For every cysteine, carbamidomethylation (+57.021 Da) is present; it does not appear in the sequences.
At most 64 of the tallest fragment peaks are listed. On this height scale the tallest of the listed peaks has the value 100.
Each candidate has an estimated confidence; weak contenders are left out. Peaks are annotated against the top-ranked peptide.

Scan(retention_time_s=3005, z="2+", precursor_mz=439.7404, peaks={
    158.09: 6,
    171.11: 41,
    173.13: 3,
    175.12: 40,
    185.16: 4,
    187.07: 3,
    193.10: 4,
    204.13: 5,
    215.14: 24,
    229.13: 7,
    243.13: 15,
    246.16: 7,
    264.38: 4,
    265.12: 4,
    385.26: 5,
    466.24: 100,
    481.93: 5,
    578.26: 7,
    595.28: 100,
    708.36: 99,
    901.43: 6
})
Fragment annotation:
  175.12 y1 +R
  246.16 y2 +A
  466.24 y4 +GY
  595.28 y5 +E
  708.36 y6 +I
  171.11 b2 +AV
  158.09 y1-NH3
  229.13 y2-NH3
  187.07 int. EG
  215.14 int. IE-CO
  243.13 int. IE
Potential peptides:
  AVIEGYAR - very strong
Calculated mass: 877.4658 Da
Mass error: +0.5 ppm
Share of listed intensity explained: 90%
Protein match: Lon protease (lon, Q9I5F9)
Residues: 558-565
Observed mass: 877.466 Da

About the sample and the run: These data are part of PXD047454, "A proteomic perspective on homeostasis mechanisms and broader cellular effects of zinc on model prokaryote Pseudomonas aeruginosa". Sample from Pseudomonas aeruginosa PAO1. Conditions of this sample: material: cells; medium: M9 minimal medium; time: 16 h (mid-log phase). The proteins underwent trypsin digestion. Instrument of acquisition: Q Exactive.